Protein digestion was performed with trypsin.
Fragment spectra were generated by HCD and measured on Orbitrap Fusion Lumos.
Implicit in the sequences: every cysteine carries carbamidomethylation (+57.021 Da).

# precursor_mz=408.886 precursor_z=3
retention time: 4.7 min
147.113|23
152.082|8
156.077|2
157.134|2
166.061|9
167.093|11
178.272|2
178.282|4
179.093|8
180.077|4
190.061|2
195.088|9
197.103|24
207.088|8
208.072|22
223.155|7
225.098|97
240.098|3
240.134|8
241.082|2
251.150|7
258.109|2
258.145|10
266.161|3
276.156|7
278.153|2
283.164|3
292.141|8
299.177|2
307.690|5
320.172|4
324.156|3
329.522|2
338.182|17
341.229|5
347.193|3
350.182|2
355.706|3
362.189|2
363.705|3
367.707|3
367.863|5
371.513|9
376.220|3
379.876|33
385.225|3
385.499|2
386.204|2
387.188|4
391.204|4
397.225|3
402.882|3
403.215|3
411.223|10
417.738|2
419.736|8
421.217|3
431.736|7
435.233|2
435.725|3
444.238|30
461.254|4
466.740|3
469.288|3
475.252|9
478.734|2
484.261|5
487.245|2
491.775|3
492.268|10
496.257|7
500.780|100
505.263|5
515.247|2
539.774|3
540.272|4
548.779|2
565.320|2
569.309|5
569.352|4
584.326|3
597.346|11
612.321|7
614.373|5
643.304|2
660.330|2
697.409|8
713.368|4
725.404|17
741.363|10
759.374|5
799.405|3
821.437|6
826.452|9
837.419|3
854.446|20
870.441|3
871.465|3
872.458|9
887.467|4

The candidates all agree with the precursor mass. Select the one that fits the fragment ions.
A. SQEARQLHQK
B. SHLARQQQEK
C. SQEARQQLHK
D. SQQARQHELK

(B)
b and y ion matches: 3 for A, 16 for B, 3 for C and 4 for D.

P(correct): 99%
Peak annotations: 147.113 = y1 | 197.103 = a2 | 207.088 = b2-H2O | 223.155 = internal-HL-CO | 225.098 = b2 | 240.098 = internal-QE-H2O | 251.150 = internal-HL | 258.109 = internal-QE | 258.145 = y2-H2O | 276.156 = y2 | 283.164 = b5++ | 320.172 = b3-H2O | 338.182 = b3 | 341.229 = internal-LAR | 347.193 = b6++ | 379.876 = y9+++ | 386.204 = y3-H2O | 387.188 = y3-NH3 | 391.204 = b4-H2O | 402.882 = precursor-H2O+++ | 403.215 = precursor-NH3+++ | 411.223 = b7++ | 435.233 = y7-H2O++ | 435.725 = y7-NH3++ | 444.238 = y7++ | 466.740 = b8-NH3++ | 469.288 = internal-LARQ | 475.252 = b8++ | 484.261 = internal-ARQQ | 491.775 = y8-H2O++ | 492.268 = y8-NH3++ | 500.780 = y8++ | 515.247 = y4-NH3 | 539.774 = b9++ | 540.272 = b9++ iso1 | 565.320 = b5 | 569.309 = y9++ | 643.304 = y5-NH3 | 660.330 = y5 | 799.405 = y6-NH3 | 821.437 = b7 | 870.441 = y7-NH3 | 887.467 = y7